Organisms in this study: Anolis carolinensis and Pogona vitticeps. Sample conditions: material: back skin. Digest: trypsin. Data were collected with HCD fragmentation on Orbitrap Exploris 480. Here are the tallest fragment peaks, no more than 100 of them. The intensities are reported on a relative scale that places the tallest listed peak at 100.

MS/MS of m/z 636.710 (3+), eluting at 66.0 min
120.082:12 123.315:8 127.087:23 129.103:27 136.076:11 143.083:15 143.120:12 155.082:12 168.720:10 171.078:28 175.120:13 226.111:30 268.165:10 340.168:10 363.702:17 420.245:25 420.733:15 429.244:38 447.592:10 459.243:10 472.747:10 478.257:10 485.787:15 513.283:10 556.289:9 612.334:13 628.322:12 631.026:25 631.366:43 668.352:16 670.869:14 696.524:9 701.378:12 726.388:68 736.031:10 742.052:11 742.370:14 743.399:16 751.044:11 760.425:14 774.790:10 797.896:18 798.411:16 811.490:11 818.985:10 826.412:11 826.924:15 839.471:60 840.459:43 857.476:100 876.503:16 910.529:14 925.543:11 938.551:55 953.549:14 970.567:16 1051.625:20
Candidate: RVGEAVNLVIPFQGRPR
Conf.: very likely
Calculated mass: 1907.0853 Da
Share of listed intensity explained: 59%
Bond coverage: 9 of 16
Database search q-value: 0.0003
Precursor neutral mass: 1907.108 Da
Peaks accounted for: [(120.082, "F immonium"), (175.120, "y1"), (363.702, "b7++"), (420.245, "b8++"), (420.733, "y7-NH3++"), (429.244, "y7++"), (485.787, "y8++"), (513.283, "b5"), (631.026, "precursor-NH3+++"), (631.366, "precursor-NH3+++ 13C"), (726.388, "b7"), (743.399, "y6-NH3"), (760.425, "y6"), (811.490, "a8"), (818.985, "b15++"), (839.471, "b8"), (840.459, "y7-NH3"), (857.476, "y7"), (876.503, "y16++"), (938.551, "b9"), (953.549, "y8-NH3"), (970.567, "y8"), (1051.625, "b10")]